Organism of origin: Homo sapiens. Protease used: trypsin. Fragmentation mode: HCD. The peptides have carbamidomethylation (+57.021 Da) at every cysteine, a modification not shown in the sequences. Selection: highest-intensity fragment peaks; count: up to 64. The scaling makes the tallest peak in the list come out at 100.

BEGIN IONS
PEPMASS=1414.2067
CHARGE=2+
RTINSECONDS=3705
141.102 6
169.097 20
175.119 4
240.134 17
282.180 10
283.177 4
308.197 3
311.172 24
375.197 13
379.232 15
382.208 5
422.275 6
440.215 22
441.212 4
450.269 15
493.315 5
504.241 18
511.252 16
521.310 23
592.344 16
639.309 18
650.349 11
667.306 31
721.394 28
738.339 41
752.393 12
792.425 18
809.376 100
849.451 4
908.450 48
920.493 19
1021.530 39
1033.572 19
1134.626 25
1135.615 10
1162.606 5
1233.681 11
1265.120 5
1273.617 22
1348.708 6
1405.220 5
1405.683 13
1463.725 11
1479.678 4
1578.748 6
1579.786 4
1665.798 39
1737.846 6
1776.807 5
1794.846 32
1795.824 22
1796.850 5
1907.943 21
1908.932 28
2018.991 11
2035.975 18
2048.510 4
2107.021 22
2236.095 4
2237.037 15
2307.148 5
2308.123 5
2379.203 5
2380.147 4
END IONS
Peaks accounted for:
a2	141.102
b2	169.097
y1	175.119
int PAA	240.134
b3	282.180
int PLP	308.197
int PAAA	311.172
y3	375.197
b4	379.232
a5	422.275
int PAAAE	440.215
b5	450.269
a6	493.315
y4	504.241
int PAAAEA	511.252
b6	521.310
b7	592.344
y5	667.306
b8	721.394
y6	738.339
b9	792.425
y7	809.376
y8	908.450
b10	920.493
y9	1021.530
b11	1033.572
y10	1134.626
b12	1162.606
y11	1233.681
y24-NH3²⁺	1265.120
y24²⁺	1273.617
y12	1348.708
p-H2O²⁺	1405.220
p-NH3²⁺	1405.683
y13	1463.725
b15	1479.678
y14	1578.748
y15	1665.798
y16-H2O	1776.807
y16	1794.846
y17	1907.943
y17 13C	1908.932
b20	2018.991
y18	2035.975
y19	2107.021
y20	2236.095
b23-NH3	2307.148
Best candidate: APLPAAAEAQLESDDDVLLVAAYEAER 0.99
Theoretical neutral mass: 2826.3923 Da; Intensity explained: 86%; Backbone bonds with an ion: 24 of 26; Protein: Fanconi anemia group M protein (FANCM, Q8IYD8); Location: 40-66; Residues whose order the peaks leave open: A1-P2, A25-E26